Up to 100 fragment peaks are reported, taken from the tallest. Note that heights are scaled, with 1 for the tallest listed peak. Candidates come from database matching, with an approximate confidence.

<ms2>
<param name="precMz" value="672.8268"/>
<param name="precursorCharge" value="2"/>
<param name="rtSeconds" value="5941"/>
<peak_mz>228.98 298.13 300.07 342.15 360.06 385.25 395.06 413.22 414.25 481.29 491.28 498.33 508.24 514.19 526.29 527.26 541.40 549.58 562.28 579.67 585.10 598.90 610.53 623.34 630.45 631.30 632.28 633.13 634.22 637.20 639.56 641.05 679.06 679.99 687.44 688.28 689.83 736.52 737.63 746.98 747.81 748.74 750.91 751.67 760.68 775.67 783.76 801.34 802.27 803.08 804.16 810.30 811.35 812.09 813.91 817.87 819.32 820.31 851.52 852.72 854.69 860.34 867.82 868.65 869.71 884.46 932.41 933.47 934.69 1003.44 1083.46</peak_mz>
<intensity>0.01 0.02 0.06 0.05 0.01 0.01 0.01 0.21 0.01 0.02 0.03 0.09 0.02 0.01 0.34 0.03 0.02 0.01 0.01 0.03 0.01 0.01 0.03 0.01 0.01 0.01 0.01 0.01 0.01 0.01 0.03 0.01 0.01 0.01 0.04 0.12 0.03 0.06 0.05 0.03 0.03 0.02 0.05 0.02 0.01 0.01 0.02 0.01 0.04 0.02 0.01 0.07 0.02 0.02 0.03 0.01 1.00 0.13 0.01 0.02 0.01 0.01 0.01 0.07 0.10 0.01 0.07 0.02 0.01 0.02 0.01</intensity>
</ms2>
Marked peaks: 491.28 y(4) | 819.32 y(7) | 932.41 y(8) | 1003.44 y(9) | 342.15 b(3) | 413.22 b(4) | 526.29 b(5) | 802.27 y(7)-NH3 | 508.24 b(5)-H2O | 498.33 a(5) | 414.25 b(4) M+1 | 527.26 b(5) M+1 | 803.08 y(7)-NH3 M+1 | 820.31 y(7) M+1 | 933.47 y(8) M+1
Best hit: IDIALPC(+57.02)ATQNE
Confidence: very strong
Monoisotopic mass: 1343.6391 Da; Intensity explained: 60%; Bond coverage: 4 of 11; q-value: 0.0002; Protein: NADP-specific glutamate dehydrogenase (gdh1, P78804); Organism: Schizosaccharomyces pombe; Residues whose order the peaks leave open: I1-I3, P6-A8, T9-E12

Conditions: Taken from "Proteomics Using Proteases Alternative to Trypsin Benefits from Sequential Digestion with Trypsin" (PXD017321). Taxonomy: Schizosaccharomyces pombe OY26. The peptide ions were fragmented by CID; the mass spectrometer was LTQ Orbitrap Elite. Fragment m/z values are accurate only to about 0.5.